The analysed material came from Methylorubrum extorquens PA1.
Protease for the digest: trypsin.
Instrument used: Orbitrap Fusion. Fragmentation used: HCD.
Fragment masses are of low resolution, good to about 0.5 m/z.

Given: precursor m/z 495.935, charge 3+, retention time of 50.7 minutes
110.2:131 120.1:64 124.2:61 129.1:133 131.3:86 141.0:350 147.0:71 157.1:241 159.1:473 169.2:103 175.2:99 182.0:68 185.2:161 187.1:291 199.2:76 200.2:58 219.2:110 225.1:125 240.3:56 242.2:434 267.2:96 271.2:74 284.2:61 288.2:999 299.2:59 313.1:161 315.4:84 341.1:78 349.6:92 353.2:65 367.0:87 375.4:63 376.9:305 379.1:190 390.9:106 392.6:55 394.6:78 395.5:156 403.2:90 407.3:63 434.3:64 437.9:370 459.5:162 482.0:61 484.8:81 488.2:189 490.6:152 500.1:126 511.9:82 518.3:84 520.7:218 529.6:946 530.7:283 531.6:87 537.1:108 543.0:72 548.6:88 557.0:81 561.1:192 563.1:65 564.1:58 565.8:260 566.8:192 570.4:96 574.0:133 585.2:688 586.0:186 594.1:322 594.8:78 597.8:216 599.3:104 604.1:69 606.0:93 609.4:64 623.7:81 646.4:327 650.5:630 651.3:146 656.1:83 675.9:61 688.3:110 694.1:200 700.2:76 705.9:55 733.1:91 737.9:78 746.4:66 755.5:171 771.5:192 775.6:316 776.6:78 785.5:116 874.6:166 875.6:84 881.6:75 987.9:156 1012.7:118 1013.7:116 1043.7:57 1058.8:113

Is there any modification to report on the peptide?
Negative.

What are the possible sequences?
1) GELQALVEKDDLR, probability 99%

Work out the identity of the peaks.
- 157.1: y1-H2O
- 159.1: a2
- 175.2: y1
- 187.1: b2
- 271.2: y2-NH3
- 288.2: y2
- 403.2: y3
- 437.9: y7++
- 484.8: b9++
- 518.3: y4
- 529.6: y9++
- 594.1: y10++
- 646.4: y5
- 650.5: y11++
- 775.6: y6
- 776.6: y6 iso1
- 874.6: y7
- 875.6: y7 iso1
- 1058.8: y9

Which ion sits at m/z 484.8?
Identity of m/z 484.8: b9++ - the first 9 residues (GELQALVEK), charge 2+.

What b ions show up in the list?
b2 and b9.

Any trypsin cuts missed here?
Yes; the enzyme missed 1, after K9.